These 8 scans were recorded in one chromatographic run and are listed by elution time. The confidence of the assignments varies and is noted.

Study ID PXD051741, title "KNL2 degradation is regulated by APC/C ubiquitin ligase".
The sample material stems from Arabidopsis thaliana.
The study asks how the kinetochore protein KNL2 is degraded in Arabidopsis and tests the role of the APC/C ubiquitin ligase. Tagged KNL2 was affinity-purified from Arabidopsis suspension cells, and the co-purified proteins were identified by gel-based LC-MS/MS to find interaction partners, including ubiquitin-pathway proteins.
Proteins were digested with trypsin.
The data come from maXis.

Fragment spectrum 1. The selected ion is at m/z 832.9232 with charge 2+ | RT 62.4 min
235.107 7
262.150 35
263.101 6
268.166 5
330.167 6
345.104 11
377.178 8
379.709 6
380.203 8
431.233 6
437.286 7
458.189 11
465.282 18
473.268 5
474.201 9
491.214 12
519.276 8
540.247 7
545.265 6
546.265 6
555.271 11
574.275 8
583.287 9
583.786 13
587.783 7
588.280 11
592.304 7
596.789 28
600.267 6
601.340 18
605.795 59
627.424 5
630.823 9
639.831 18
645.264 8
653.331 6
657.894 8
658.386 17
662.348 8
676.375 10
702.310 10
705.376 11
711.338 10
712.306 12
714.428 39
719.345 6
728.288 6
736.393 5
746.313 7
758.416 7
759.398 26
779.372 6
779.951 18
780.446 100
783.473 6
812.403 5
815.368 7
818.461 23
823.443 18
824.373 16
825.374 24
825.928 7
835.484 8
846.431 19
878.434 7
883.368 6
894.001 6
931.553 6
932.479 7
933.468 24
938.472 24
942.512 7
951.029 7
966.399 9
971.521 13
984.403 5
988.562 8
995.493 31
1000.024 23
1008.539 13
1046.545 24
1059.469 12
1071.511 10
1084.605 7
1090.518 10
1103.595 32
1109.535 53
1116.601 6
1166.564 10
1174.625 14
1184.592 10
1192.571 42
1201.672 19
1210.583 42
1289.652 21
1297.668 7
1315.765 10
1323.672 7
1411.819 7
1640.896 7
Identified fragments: 519.28 -> y5, 705.38 -> y7 +SV, 818.46 -> y8 +L, 931.55 -> y9 +I, 988.56 -> y10 +G, 1103.60 -> y11 +N[+0.9840], 1174.63 -> y12 +A, 1289.65 -> y13 +D, 759.40 -> y15++ +DI, 263.10 -> b2 +FD, 491.21 -> b4 +ID, 971.52 -> y10-NH3, 235.11 -> a2
Peptide candidates:
1) FDIDAN[+0.9840]GILSVSAVDK 0.90
Molecular formula: C73H117N17O27

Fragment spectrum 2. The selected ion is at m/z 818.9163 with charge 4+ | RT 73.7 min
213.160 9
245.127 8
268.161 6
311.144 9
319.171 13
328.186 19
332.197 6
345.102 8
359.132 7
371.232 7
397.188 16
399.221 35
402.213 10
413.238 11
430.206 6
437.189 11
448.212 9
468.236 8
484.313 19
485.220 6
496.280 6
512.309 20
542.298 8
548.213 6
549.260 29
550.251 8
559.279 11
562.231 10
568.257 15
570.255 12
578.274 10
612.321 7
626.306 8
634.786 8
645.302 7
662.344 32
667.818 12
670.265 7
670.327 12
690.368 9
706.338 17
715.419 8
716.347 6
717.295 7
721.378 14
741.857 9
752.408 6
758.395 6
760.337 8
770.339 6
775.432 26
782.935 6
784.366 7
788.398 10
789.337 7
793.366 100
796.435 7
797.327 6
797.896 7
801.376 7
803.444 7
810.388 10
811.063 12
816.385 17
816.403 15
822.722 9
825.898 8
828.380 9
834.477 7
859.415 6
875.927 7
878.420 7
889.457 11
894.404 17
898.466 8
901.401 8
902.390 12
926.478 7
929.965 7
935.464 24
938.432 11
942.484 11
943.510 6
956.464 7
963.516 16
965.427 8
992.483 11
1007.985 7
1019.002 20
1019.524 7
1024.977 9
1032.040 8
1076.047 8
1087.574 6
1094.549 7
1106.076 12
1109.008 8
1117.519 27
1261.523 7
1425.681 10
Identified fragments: 319.17 -> y3 +GSR, 448.21 -> y4 +E, 549.26 -> y5 +T, 662.34 -> y6 +I, 775.43 -> y7 +L, 935.46 -> y8 +C[+57.0215], 468.24 -> y8++, 992.48 -> y9 +G, 268.16 -> b3 +[+26.0157]-AGL, 721.38 -> b7, 834.48 -> b8 +L, 963.52 -> b9 +E, 245.13 -> y2-NH3, 430.21 -> y4-H2O, 758.40 -> y7-NH3, 929.97 -> b17-H2O++
Peptide candidates:
1) [+26.0157]-AGLPLQDLEFVQFHPTGIYGAGC[+57.0215]LITEGSR 0.40
2) none of these 0.60

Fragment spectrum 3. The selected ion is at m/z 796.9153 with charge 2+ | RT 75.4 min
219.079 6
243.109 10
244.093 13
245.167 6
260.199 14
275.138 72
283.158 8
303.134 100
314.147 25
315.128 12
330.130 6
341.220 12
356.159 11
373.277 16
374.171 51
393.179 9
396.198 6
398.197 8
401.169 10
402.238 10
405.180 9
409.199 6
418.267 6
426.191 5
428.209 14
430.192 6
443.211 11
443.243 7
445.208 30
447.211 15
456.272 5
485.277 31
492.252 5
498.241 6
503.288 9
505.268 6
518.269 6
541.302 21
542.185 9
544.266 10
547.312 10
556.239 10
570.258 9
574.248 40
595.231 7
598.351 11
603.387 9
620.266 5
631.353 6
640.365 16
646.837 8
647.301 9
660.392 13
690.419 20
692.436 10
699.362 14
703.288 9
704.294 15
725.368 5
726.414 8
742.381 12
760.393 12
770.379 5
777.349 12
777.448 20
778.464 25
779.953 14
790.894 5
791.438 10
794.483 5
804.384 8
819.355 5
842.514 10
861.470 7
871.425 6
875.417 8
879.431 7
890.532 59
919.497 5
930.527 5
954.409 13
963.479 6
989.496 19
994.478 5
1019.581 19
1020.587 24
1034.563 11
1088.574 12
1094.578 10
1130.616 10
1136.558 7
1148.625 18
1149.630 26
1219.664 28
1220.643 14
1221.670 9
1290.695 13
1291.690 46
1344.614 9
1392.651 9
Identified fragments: 260.20 -> y2 +IK, 373.28 -> y3 +L, 603.39 -> y5 +MV, 690.42 -> y6 +S, 777.45 -> y7 +S, 890.53 -> y8 +I, 1019.58 -> y9 +E, 1148.63 -> y10 +E, 1219.66 -> y11 +A, 1290.70 -> y12 +A, 303.13 -> b2 +[+26.0157]-EF, 374.17 -> b3 +A, 445.21 -> b4 +A, 574.25 -> b5 +E, 703.29 -> b6 +E, 1130.62 -> y10-H2O, 356.16 -> b3-H2O, 556.24 -> b5-H2O, 275.14 -> a2, 330.13 -> AEE internal, 405.18 -> SSMV internal, 443.21 -> AEEI internal, 1020.59 -> y9 M+1
Peptide candidates:
1) [+26.0157]-EFAAEEISSMVLIK 0.90

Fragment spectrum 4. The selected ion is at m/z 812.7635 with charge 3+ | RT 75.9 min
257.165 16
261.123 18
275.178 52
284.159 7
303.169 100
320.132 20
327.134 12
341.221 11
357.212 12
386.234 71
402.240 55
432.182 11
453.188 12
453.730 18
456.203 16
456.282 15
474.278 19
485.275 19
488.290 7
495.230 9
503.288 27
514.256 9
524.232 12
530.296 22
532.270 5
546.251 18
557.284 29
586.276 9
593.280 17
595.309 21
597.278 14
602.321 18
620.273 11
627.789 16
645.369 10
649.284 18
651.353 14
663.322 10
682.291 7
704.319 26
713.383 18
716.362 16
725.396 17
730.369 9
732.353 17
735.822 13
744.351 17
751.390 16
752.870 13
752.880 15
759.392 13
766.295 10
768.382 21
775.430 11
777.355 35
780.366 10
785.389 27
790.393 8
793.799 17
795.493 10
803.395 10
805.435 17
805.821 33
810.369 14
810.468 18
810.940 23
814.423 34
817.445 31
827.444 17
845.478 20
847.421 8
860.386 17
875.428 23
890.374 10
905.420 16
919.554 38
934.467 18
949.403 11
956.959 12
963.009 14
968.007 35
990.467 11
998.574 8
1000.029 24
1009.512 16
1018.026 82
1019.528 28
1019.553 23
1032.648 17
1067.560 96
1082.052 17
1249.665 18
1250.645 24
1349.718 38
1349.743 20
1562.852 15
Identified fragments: 386.23 -> y4, 651.35 -> y6 +QH, 1249.67 -> y11, 1562.85 -> y14 +TIV, 817.45 -> y15++ +A, 1018.03 -> y19++, 1067.56 -> y20++ +V, 303.17 -> b2 +[+42.0106]-LF, 402.24 -> b3 +V, 503.29 -> b4 +T, 732.35 -> b6 +ND, 803.40 -> b7 +A, 1009.51 -> y19-NH3++, 485.28 -> b4-H2O, 785.39 -> b7-H2O, 275.18 -> a2, 357.21 -> AATI internal
Peptide candidates:
1) [+42.0106]-LFVTNDAATIVNELEIQHPAAK 0.40
2) none of these 0.60

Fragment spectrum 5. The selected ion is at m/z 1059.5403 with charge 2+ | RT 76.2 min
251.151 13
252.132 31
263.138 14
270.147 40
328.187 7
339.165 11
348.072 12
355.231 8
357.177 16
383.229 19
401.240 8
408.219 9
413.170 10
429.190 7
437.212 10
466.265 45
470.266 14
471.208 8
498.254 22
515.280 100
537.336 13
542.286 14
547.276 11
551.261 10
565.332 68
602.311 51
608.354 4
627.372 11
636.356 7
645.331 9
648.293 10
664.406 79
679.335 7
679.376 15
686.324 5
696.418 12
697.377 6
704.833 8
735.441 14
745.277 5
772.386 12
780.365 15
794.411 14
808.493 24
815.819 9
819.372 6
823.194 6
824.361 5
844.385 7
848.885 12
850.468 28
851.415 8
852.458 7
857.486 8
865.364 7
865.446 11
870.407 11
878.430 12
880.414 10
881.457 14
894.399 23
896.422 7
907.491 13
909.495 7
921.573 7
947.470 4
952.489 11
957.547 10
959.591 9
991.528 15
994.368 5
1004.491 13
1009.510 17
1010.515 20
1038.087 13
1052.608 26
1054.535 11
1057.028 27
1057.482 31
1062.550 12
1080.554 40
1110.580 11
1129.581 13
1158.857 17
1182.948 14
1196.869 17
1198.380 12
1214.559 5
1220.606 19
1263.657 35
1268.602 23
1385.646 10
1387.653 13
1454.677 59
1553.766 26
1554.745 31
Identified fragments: 679.38 -> y5, 881.46 -> y7 +AM, 952.49 -> y8 +A, 1009.51 -> y9 +G, 1080.55 -> y10 +A, 1268.60 -> y12 +GM, 1454.68 -> y14 +AD, 1553.77 -> y15 +V, 270.15 -> b3 +[+26.0157]-VSG, 466.27 -> b5 +PV, 565.33 -> b6 +V, 664.41 -> b7 +V, 735.44 -> b8 +A, 850.47 -> b9 +D, 907.49 -> b10 +G, 1062.55 -> y10-H2O, 252.13 -> b3-H2O, 1010.52 -> y9 M+1
Peptide candidates:
1) [+26.0157]-VSGPVVVADGMAGAAMYELVR 0.90

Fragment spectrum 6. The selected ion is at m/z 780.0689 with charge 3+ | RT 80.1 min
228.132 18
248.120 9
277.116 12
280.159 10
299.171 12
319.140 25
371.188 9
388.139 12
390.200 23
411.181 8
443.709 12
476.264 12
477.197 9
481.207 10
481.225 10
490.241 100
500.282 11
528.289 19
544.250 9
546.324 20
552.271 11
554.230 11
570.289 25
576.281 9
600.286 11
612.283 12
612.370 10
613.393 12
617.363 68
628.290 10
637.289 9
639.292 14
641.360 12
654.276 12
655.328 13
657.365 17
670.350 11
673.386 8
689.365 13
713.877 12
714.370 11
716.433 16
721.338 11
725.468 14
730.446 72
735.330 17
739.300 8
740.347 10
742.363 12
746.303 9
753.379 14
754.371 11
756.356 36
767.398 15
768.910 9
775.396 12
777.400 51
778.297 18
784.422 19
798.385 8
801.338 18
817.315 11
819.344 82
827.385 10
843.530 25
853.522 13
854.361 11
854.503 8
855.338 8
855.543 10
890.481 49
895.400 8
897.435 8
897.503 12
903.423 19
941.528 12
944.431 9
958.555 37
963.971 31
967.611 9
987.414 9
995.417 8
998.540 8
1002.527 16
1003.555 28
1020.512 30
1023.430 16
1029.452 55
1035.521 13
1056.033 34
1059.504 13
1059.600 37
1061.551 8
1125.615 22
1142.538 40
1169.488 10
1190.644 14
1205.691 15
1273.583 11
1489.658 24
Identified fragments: 476.26 -> y4, 777.40 -> y7 +SVD, 890.48 -> y8 +L, 1003.56 -> y9 +I, 963.97 -> y18++, 1020.51 -> y19++ +I, 1056.03 -> y20++ +A, 228.13 -> b2 +IN, 299.17 -> b3 +A, 827.39 -> y15-NH3++, 903.42 -> b9-NH3
Peptide candidates:
1) INAINAATEAAC[+57.0215]LILSVDETVK with a sodium ion in place of a proton (+21.982 Da); the site is not settled 0.40
2) none of these 0.60

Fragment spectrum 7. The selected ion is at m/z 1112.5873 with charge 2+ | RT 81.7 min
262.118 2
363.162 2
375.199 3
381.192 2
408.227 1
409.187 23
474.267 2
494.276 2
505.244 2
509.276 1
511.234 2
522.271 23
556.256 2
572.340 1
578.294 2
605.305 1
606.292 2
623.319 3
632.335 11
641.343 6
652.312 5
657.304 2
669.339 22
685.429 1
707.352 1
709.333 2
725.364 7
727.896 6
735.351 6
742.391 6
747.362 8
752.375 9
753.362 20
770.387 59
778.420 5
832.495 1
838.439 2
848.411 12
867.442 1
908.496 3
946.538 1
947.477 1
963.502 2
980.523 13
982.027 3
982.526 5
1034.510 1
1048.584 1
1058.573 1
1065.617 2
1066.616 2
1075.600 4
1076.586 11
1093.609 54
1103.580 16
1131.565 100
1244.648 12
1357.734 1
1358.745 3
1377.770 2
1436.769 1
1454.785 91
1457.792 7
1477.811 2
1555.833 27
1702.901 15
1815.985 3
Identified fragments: 375.20 -> y3 +EAR, 474.27 -> y4 +V, 632.34 -> y6 +GT, 747.36 -> y7 +N[+0.9840], 848.41 -> y8 +T, 947.48 -> y9 +V, 1034.51 -> y10 +S, 1131.57 -> y11 +P, 1244.65 -> y12 +L, 1357.73 -> y13 +L, 1454.79 -> y14 +P, 727.90 -> y14++, 1555.83 -> y15 +T, 778.42 -> y15++, 1702.90 -> y16 +F, 1815.99 -> y17 +L, 908.50 -> y17++, 982.03 -> y18++ +F, 262.12 -> b2 +NF, 409.19 -> b3 +F, 522.27 -> b4 +L, 669.34 -> b5 +F, 770.39 -> b6 +T, 867.44 -> b7 +P, 980.52 -> b8 +L, 1093.61 -> b9 +L, 1477.81 -> b13, 1436.77 -> y14-H2O, 505.24 -> b4-NH3, 652.31 -> b5-NH3, 752.38 -> b6-H2O, 753.36 -> b6-NH3, 963.50 -> b8-NH3, 1075.60 -> b9-H2O, 1076.59 -> b9-NH3, 1358.75 -> b12-H2O, 381.19 -> a3, 494.28 -> a4, 641.34 -> a5, 742.39 -> a6, 1065.62 -> a9, 1103.58 -> parent-H2O++, 408.23 -> FFL internal, 509.28 -> FLFT internal, 982.53 -> y18++ M+1, 1066.62 -> a9 M+1
Peptide candidates:
1) NFFLFTPLLPSVTN[+0.9840]GTVEAR 0.99
Molecular formula: C104H158N24O30

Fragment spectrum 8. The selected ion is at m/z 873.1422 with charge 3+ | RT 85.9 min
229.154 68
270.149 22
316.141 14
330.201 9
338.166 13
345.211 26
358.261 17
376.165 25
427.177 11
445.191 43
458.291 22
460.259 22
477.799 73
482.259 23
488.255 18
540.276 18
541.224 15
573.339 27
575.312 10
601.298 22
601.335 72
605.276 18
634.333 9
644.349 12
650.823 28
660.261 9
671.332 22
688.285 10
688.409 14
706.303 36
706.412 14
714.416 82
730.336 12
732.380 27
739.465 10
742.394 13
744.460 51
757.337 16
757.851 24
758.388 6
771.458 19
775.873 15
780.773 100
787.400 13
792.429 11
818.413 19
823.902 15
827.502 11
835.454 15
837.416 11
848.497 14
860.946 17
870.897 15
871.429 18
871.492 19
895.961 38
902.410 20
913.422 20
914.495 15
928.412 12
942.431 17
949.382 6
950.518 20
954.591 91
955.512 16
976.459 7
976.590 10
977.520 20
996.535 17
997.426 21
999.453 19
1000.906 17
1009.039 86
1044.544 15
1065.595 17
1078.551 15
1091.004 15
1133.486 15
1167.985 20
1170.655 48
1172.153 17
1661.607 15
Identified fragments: 744.46 -> y7, 954.59 -> y9 +PL, 477.80 -> y9++, 895.96 -> y16++, 1009.04 -> y18++ +II, 1065.60 -> y19++ +L, 1170.66 -> y21++ +PL, 780.77 -> y21+++, 488.26 -> b5, 601.34 -> b6 +L, 714.42 -> b7 +I, 827.50 -> b8 +I, 460.26 -> a5, 573.34 -> a6
Peptide candidates:
1) GGYPLLIIAEDIEQEPLATLVVNK and a sodium ion in place of a proton (+21.982 Da), position not fixed by the fragments 0.20
2) GGYPLLILAEDIEQEPLATLVVNK, carrying a sodium ion in place of a proton (+21.982 Da) at an undetermined site 0.20
3) none of these 0.60
I/L variants: identical fragment masses.